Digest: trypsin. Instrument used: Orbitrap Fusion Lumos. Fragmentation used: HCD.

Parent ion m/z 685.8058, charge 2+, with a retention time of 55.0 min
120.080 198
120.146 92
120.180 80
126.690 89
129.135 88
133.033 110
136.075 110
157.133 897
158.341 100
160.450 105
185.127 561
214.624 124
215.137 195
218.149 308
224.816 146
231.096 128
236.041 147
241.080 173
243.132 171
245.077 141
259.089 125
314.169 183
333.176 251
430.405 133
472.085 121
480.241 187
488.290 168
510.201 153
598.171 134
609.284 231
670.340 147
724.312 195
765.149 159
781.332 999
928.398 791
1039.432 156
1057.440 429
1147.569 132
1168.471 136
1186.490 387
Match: ALEEFGDEFDAK
Reliability: 99%
Mods: none; Monoisotopic mass: 1369.6038 Da; Precursor mass error: -4.9 ppm; Explained intensity: 75%; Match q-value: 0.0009; Observed mass: 1369.597 Da; Termini: one end was not made by the enzyme; Residues the ladder does not order: A1-L2, A11-K12
Peak identities: imm. F (120.080), a2 (157.133), b2 (185.127), internal LE-CO (215.137), y2 (218.149), internal EE-CO (231.096), internal EE-H2O (241.080), internal LE (243.132), internal DE (245.077), internal EE (259.089), b3 (314.169), y3 (333.176), y4 (480.241), y5 (609.284), y6 (724.312), y7 (781.332), y8 (928.398), y9-H2O (1039.432), y9 (1057.440), y10-H2O (1168.471), y10 (1186.490)